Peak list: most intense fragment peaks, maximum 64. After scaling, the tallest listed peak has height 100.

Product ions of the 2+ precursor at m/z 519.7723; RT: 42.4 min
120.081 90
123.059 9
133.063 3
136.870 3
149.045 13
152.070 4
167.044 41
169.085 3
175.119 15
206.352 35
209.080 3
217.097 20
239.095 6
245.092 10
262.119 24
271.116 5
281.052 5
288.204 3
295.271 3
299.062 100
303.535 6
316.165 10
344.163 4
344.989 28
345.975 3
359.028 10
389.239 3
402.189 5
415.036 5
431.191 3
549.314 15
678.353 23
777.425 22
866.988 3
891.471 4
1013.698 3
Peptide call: FNVENFLR
Certainty: near certain, 99%
Mods: none
Calculated monoisotopic mass: 1037.5294 Da
Error: +0.6 ppm
Matched intensity: 39%
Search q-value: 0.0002
Protein: KaiC domain-containing protein (PF0102, Q8U4I5)
Species: Pyrococcus furiosus
Neutral mass: 1037.530 Da
Order taken from the database: N5-F6
Fragment annotation:
* 120.081 = imm(F)
* 175.119 = y(1)
* 245.092 = b(2)-NH3
* 262.119 = b(2)
* 288.204 = y(2)
* 344.163 = b(3)-NH3
* 549.314 = y(4)
* 678.353 = y(5)
* 777.425 = y(6)
* 891.471 = y(7)

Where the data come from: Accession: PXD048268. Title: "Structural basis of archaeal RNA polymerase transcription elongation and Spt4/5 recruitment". The sample is from Pyrococcus furiosus. Digestion: trypsin. The experiment used Q Exactive HF as its mass spectrometer.